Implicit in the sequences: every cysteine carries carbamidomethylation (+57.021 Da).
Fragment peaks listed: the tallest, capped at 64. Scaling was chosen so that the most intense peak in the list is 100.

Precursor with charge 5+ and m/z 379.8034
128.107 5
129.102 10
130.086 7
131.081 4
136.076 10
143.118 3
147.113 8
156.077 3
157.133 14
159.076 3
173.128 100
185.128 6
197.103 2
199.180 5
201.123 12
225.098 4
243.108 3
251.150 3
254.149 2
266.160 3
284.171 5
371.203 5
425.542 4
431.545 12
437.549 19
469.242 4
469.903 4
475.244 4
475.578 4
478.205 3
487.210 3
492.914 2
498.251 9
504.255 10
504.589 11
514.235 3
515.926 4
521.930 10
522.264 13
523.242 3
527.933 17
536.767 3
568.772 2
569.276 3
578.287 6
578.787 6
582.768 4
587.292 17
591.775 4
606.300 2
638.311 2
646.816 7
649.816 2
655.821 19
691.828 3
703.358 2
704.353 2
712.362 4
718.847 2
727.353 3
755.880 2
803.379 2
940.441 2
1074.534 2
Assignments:
| m/z | ion |
|---|---|
| 147.113 | y1 +K |
| 284.171 | y2 +H |
| 371.203 | y3 +S |
| 536.767 | y9++ |
| 587.292 | y10++ +T |
| 655.821 | y11++ +H |
| 437.549 | y11+++ |
| 712.362 | y12++ +L |
| 475.244 | y12+++ |
| 755.880 | y13++ +S |
| 504.255 | y13+++ |
| 527.933 | y14+++ +A |
| 201.123 | b2 +SL |
| 129.102 | y1-H2O |
| 130.086 | y1-NH3 |
| 266.160 | y2-H2O |
| 578.287 | y10-H2O++ |
| 646.816 | y11-H2O++ |
| 703.358 | y12-H2O++ |
| 173.128 | a2 |
| 131.081 | internal AS-CO |
| 157.133 | internal LA-CO |
| 159.076 | internal AS |
| 185.128 | internal LA |
| 197.103 | internal HS-CO |
| 225.098 | internal HS |
| 251.150 | internal LH |
| 136.076 | imm(Y) |
| 475.578 | y12+++ iso1 |
| 504.589 | y13+++ iso1 |
| 578.787 | y10-H2O++ iso1 |
ID: SLLASLHTSRSAYHSHK
Certainty: 99%
Monoisotopic mass: 1893.9809 Da; Matched intensity: 71%; Stretches of unproven order: S1-L2, S9-H14

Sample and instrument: The enzyme used for digestion was trypsin. The mass spectrometer used was Orbitrap Exploris 480, with HCD as the fragmentation method.